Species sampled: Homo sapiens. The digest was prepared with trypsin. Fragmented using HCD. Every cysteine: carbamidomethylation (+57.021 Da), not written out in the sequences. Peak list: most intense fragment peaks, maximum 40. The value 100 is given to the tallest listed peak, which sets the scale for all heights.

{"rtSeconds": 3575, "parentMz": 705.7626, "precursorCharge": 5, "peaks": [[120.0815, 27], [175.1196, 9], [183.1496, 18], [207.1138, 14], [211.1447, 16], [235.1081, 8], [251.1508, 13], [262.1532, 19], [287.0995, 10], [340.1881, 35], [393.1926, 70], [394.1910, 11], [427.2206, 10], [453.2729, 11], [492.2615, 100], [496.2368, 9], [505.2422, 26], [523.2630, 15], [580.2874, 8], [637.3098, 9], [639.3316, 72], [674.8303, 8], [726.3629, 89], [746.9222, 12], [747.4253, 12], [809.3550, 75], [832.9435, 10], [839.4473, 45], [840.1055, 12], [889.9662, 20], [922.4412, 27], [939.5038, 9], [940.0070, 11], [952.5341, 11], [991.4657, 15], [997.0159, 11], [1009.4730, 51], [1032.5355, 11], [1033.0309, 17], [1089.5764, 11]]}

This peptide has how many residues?
A total of 34 residues.

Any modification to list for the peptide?
No, nothing to report.

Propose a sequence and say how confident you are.
HLGSQGGGDLSPLELADVNGDGLRDVLLSFVMSR
Confidence in the match: 0.99
Other candidates: nothing close

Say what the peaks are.
F immonium 120.0815; y_1+ 175.1196; int(PL-CO) 183.1496; int(SF-CO) 207.1138; int(PL) 211.1447; int(SF) 235.1081; b_2+ 251.1508; y_2+ 262.1532; int(NGD) 287.0995; int(PLE) 340.1881; y_3+ 393.1926; int(SPLE) 427.2206; int(PLEL) 453.2729; y_4+ 492.2615; b_11-H2O++ 496.2368; b_11++ 505.2422; b_5+ 523.2630; b_6+ 580.2874; b_7+ 637.3098; y_5+ 639.3316; b_14++ 674.8303; y_6+ 726.3629; y_13++ 746.9222; y_13++ M+1 747.4253; b_9+ 809.3550; y_15++ 832.9435; y_7+ 839.4473; y_16++ 889.9662; b_10+ 922.4412; y_17++ 939.5038; y_17++ M+1 940.0070; y_8+ 952.5341; b_11-H2O+ 991.4657; y_18++ 997.0159; b_11+ 1009.4730; y_19++ 1032.5355; y_19++ M+1 1033.0309

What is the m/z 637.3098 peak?
The peak at m/z 637.3098 is assigned to b_7+, which represents the first 7 residues (HLGSQGG), charge 1+.

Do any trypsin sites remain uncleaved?
1 found, after R24.

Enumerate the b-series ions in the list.
b2, b5, b6, b7, b9, b10, b11 and b14.